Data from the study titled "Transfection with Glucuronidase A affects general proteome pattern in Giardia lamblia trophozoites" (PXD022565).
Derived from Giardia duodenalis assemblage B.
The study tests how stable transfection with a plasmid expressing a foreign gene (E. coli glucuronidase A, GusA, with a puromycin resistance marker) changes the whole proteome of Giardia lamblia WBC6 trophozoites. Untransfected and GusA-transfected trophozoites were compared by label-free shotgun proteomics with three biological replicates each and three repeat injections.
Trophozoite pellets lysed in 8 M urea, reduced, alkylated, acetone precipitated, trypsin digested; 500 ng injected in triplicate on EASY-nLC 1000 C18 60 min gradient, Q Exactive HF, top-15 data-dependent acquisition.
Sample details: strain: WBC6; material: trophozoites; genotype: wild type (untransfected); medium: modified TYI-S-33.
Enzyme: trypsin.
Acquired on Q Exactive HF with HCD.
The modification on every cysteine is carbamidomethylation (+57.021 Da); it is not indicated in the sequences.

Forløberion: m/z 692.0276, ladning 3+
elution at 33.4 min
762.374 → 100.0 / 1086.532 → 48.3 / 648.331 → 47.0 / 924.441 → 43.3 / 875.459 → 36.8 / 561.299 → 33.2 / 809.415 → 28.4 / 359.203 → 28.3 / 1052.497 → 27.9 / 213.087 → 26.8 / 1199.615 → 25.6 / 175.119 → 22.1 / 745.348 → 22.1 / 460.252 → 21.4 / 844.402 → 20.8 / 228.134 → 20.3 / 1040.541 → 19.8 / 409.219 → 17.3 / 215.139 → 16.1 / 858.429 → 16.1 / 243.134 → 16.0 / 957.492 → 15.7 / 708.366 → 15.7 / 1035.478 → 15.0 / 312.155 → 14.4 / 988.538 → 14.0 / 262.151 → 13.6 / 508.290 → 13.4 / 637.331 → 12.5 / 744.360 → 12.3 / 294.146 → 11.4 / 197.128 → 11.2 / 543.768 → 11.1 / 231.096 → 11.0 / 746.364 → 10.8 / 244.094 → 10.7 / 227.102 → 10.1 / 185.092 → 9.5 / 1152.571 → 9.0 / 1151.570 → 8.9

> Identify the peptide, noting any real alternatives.
1. LKESEEQLEILNSTTPSR | 99%

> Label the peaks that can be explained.
* 175.119 = y_1
* 185.092 = int(PS)
* 215.139 = int(LE-CO)
* 228.134 = int(LN)
* 243.134 = int(LE)
* 262.151 = y_2
* 359.203 = y_3
* 460.252 = y_4
* 543.768 = b_9++
* 561.299 = y_5
* 648.331 = y_6
* 744.360 = y_7-H2O
* 745.348 = y_7-NH3
* 762.374 = y_7
* 844.402 = b_7
* 875.459 = y_8
* 957.492 = b_8
* 988.538 = y_9
* 1086.532 = b_9
* 1199.615 = b_10
Probable co-eluting peptide: ETVQDTAEVFSR/2 at m/z 691.33, with b_2 231.096, y_3 409.219, y_4 508.290, y_5 637.331, y_6 708.366, y_7 809.415, y_8 924.441, y_9 1052.497, y_10 1151.570